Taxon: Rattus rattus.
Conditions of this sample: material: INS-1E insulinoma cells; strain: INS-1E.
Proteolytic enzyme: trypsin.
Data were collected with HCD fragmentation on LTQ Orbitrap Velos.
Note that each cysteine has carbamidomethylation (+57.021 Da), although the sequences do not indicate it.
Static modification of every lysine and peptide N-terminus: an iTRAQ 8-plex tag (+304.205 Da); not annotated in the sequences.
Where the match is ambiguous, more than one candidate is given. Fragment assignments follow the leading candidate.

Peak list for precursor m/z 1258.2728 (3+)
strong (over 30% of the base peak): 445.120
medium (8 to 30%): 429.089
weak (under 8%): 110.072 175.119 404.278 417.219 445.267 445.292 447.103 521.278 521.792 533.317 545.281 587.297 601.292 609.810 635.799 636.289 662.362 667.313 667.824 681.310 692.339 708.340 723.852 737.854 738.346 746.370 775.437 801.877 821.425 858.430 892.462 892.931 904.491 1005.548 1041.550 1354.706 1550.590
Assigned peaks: y1 at 175.12; y3 at 417.22; y4 at 545.28; y5 at 708.34; y6 at 821.43; y7 at 892.46; y8 at 1005.55; y15^2 at 892.93; b1 at 404.28; b2 at 533.32; b3 at 662.36; b4 at 775.44; b5 at 904.49; b6 at 1041.55; b6^2 at 521.28; b7^2 at 601.29; b8^2 at 681.31; b9^2 at 737.85; b10^2 at 801.88; b11^2 at 858.43; immonium H at 110.07; b9^2 13C at 738.35
Best match: VEELEHCCIQLSGETDTIGEYIALYQNQR (0.99)
Modified residues: only the fixed ones
Chemical formula: C154[13C]7H254N43[15N]O56S2
Precursor mass error: -1.6 ppm
Share of listed intensity explained: 30%
Bond coverage: 19 of 28
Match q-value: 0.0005
Source protein: Golgin subfamily A member 2 (Golga2, Q62839)
Location: 822-850